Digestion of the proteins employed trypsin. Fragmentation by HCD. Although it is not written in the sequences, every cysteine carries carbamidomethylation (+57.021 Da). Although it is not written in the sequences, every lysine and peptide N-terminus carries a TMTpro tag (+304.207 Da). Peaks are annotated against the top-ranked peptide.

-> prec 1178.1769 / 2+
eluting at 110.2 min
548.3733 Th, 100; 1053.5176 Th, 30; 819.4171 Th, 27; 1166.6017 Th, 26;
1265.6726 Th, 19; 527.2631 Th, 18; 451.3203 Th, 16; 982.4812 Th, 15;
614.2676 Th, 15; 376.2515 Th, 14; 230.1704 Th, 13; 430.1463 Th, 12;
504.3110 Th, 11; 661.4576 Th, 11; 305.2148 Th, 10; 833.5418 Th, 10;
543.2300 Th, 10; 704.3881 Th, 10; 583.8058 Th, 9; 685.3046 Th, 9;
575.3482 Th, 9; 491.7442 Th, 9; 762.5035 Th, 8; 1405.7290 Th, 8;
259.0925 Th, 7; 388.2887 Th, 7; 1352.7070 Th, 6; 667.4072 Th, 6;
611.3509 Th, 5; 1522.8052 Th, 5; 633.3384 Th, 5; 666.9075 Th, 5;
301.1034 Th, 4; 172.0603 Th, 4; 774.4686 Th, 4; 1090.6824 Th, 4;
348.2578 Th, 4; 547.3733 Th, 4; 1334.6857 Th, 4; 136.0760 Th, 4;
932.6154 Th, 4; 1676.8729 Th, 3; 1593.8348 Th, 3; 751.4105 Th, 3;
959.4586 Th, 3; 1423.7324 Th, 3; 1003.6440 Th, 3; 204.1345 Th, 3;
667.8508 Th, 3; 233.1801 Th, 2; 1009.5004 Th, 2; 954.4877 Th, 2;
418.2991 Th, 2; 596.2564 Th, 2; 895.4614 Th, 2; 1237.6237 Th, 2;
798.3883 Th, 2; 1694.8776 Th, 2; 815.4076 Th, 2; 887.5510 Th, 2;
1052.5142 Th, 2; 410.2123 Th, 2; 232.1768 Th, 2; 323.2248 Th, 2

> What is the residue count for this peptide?
The peptide is 17 residues long.

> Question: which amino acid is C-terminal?
K, that is, lysine.

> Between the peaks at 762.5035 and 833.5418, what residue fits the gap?
The difference is 71.0383, which corresponds to alanine (A), residue mass 71.0371.

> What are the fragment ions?
451.3203 is y1, 548.3733 is y2, 661.4576 is y3, 762.5035 is y4, 833.5418 is y5, 932.6154 is y6, 1003.6440 is y7, 1090.6824 is y8, 376.2515 is b1, 504.3110 is b2, 575.3482 is b3, 704.3881 is b4, 819.4171 is b5, 982.4812 is b6, 1053.5176 is b7, 1166.6017 is b8, 1265.6726 is b9, 1352.7070 is b10, 1423.7324 is b11, 1522.8052 is b12, 1593.8348 is b13, 1694.8776 is b14, 1334.6857 is b10-H2O, 1405.7290 is b11-H2O, 1676.8729 is b14-H2O, 348.2578 is a1, 954.4877 is a6, 136.0760 is immonium Y, 305.2148 is intact tag

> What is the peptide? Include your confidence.
AQAEDYALVSAVATLPK 0.99

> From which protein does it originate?
Methionine--tRNA ligase, mitochondrial (MARS2, Q96GW9, Homo sapiens), residues 442 to 458.

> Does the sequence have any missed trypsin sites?
None.

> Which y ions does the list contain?
y1, y2, y3, y4, y5, y6, y7 and y8.